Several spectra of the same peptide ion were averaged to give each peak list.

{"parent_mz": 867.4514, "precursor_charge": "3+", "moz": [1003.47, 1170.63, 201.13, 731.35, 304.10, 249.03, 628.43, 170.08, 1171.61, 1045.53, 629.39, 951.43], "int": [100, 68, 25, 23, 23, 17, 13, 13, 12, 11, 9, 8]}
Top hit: FIPVYLAQ[Deamidated]GILQ[Deamidated]HDPFEVLDQR 45%; alternatively FIPVYLAQGILQ[Deamidated]HDPFEVLDQ[Deamidated]R 10%; alternatively FIPVYLAQ[Deamidated]GILQHDPFEVLDQ[Deamidated]R 5%; alternatively anything else 40%
The fragments leave the site open.
Fragment assignments under the best match: 628.43 = y10^2, 1003.47 = y8, 1170.63 = y20^2

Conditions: Sample from Zea mays. The method of fragmentation was HCD. Low-resolution MS/MS; allow 0.5 m/z on fragment masses.